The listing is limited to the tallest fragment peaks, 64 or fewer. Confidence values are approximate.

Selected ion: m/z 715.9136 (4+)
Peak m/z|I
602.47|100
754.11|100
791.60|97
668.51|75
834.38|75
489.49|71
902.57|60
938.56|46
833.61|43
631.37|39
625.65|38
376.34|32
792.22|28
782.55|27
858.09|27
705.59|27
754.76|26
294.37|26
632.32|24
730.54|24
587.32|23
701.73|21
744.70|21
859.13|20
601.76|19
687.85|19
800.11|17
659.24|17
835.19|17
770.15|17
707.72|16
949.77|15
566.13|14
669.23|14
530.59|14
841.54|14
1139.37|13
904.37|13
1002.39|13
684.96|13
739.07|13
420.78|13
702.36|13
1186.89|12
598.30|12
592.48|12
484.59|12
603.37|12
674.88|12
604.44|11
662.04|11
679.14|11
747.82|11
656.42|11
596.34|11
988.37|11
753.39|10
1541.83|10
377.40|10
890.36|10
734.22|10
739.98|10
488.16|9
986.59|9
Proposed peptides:
1. (+229.16)-K(+229.16)PLYWDLYEHAQQQLLK(+229.16), 0.99
Monoisotopic mass: 2859.6256 Da
Error: -0.1 ppm
Protein: Docking protein 1 (DOK1, Q99704)
Location: 334-350
Species: Homo sapiens
Observed mass: 2859.625 Da
Stretches of unproven order: P2-W5, Y8-E9
Ion assignments:
y3	602.47
b14^3	754.11
b15^3 or y11-H2O^2	791.60
b12^3	668.51
b9^2	834.38
y2	489.49
b10^2	902.57
b6^2	631.37
y1	376.34
y12^2	858.09
b1^2	294.37
y4	730.54
b1	587.32
b7^2	687.85
y5-NH3	841.54
b12^2	1002.39
b15^2	1186.89
y8^2	598.30
y3+i	603.37
a2	656.42
y1+i	377.40
y6	986.59

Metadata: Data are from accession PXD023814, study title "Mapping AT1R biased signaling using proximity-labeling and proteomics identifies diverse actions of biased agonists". Source species: Homo sapiens. Sample conditions: material: cells (streptavidin-enriched proximity-labeled proteins); genotype: doxycycline-inducible AT1R-APEX overexpression; extract: biotin-streptavidin enrichment; method: TMT multiplexed labeling, Orbitrap. Proteins were subjected to digestion with trypsin. Fragmentation was carried out by CID. Low-resolution MS/MS; allow 0.5 m/z on fragment masses.